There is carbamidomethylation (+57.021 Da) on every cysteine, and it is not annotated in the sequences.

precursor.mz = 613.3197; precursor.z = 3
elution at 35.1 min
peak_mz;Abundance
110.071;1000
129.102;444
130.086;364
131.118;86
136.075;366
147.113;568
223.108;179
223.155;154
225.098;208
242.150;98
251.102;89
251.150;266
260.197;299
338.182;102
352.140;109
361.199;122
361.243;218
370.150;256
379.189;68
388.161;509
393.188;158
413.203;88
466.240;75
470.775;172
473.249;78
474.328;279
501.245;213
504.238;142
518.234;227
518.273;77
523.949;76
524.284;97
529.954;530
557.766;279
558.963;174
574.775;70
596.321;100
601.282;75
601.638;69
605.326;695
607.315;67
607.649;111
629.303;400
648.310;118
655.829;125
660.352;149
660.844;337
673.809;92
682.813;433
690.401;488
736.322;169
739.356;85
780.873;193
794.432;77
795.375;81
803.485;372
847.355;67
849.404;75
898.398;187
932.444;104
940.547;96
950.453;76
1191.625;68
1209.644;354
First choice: YSHLQPGDHLTDITLK
Confidence in the match: 99%
PTMs: none
Error: +0.1 ppm
Intensity explained: 83%
Organism: Homo sapiens
Measured neutral mass: 1836.937 Da
Assignments: 110.07 (Imm-H), 129.10 (y1-H2O), 130.09 (y1-NH3), 136.08 (Imm-Y), 147.11 (y1), 223.11 (a2), 223.16 (internal HL-CO), 225.10 (internal SH), 242.15 (internal LQ), 251.10 (b2), 251.15 (internal HL), 260.20 (y2), 338.18 (internal SHL), 361.24 (y3), 370.15 (b3-H2O), 388.16 (b3), 466.24 (internal SHLQ), 470.78 (y8²⁺), 473.25 (a4), 474.33 (y4), 501.25 (b4), 518.23 (b9²⁺), 529.95 (y14³⁺), 558.96 (y15³⁺), 574.78 (b10²⁺), 596.32 (y11-H2O²⁺), 605.33 (y11²⁺), 607.32 (precursor-H2O³⁺), 607.65 (precursor-NH3³⁺), 629.30 (b5), 660.35 (y12-H2O²⁺), 660.84 (y12-NH3²⁺), 673.81 (b12-H2O²⁺), 682.81 (b12²⁺), 690.40 (y6), 739.36 (b13²⁺), 780.87 (b14-H2O²⁺), 794.43 (y14²⁺), 803.49 (y7), 898.40 (b8), 940.55 (y8), 1191.63 (y11-H2O), 1209.64 (y11)

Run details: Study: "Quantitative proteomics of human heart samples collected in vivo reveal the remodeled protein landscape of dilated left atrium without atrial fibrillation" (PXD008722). Sample origin: Homo sapiens. Sample details: material: right atrium biopsy; clinical group: mitral valve regurgitation; fraction: 4. The protease used was trypsin. Instrument used: Q Exactive. Fragmentation used: HCD.